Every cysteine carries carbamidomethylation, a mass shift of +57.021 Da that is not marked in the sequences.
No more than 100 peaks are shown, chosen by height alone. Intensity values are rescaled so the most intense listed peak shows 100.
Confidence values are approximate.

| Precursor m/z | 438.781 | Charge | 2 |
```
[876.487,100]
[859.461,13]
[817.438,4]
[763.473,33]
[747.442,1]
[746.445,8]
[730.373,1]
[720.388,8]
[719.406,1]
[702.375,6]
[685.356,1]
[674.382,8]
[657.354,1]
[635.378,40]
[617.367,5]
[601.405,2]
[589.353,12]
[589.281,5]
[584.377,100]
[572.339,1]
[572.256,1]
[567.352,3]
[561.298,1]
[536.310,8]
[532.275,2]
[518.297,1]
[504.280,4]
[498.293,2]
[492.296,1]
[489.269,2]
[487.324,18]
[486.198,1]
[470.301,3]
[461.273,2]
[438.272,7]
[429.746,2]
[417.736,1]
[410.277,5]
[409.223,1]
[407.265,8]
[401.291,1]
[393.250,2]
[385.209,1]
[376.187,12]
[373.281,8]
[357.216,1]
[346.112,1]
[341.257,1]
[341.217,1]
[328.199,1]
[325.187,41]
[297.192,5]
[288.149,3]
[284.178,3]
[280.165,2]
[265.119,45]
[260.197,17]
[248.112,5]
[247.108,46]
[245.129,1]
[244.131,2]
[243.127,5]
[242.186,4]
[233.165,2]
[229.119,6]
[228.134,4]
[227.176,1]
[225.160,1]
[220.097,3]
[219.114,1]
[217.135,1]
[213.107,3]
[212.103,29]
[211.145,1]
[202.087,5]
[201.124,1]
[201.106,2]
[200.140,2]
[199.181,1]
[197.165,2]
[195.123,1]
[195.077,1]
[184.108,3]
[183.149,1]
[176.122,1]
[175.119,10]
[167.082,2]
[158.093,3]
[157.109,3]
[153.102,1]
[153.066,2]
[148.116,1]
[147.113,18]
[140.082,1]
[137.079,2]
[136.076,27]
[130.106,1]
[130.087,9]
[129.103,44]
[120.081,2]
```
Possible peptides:
1. IKVEFIK | near certain, 98%
Mods: none | Explained intensity: 25% | Backbone bonds with an ion: 6 of 6 | Measured neutral mass: 875.547 Da | Order taken from the database: none
Assignments: y1-H2O at 129.103; y5 at 635.378; y6 at 763.473; y1 at 147.113; y2 at 260.197; y1-NH3 at 130.087; y6-NH3 at 746.445; y3 at 407.265; y4 at 536.310; b5 at 617.367; b2 at 242.186; b4 at 470.301; immonium F at 120.081; y4-H2O at 518.297; b6-NH3++ at 357.216; y1-H2O isotope at 130.106; b2-NH3 at 225.160; b3 at 341.257; y1 isotope at 148.116; y6-NH3 isotope at 747.442

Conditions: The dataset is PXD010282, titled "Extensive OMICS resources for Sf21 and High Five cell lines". Species listed for the study: Spodoptera frugiperda and Trichoplusia ni. Experimental condition: strain: High Five; material: cells; extract: tryptic peptides, high pH reversed-phase prefractionated; method: MaxQuant Andromeda peak list, HCD FTMS. Proteolysis: trypsin. These are deconvoluted peaks, so an ion of higher charge, the precursor included, can appear at its 1+ m/z.